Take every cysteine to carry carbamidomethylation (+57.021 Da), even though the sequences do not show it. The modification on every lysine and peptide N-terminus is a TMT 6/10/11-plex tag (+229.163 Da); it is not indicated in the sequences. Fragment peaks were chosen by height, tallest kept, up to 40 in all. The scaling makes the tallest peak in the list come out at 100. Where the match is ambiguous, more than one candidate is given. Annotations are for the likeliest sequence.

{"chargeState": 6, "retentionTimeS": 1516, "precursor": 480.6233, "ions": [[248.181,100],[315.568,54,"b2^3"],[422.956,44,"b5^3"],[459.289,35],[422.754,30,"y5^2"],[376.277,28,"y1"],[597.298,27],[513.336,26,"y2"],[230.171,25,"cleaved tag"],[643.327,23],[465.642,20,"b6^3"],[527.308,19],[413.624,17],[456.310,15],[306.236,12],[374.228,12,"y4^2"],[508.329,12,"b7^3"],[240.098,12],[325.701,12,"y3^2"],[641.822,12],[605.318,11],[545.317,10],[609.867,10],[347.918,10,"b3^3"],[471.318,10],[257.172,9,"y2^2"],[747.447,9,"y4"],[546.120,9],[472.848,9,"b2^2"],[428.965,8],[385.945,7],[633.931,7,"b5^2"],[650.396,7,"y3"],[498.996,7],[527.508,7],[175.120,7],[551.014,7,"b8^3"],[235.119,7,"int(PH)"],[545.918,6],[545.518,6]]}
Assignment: KKPPQQQQQQQPPHHK (prob. 99%)
Mods: only the fixed ones
Mass error: +3.5 ppm
Intensity explained: 47%
Bond coverage: 11 of 15
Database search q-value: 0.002
Protein: Ankyrin repeat domain-containing protein 17 (Ankrd17, Q99NH0)
Taxon: Mus musculus
Order not fixed by the main ion series: K1-K2, P4-Q5

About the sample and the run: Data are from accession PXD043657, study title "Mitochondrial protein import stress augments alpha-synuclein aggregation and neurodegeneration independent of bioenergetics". Source organism: Mus musculus. Mouse model of Parkinson disease expressing A53T alpha-synuclein was compared with the same model carrying a mild mitochondrial protein import clogger (Ant1 mutant). Detergent-insoluble fractions of spinal cord were analysed by TMT proteomics to find co-aggregating mitochondrial proteins. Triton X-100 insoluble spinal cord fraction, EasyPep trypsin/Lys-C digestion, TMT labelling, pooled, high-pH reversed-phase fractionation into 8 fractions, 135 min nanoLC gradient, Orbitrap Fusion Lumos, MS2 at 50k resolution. Sample conditions: material: spinal cord, Triton X-100 insoluble fraction; extract: 0.5% Triton X-100 insoluble fraction. Protease: trypsin. Which instrument? Orbitrap Fusion Lumos.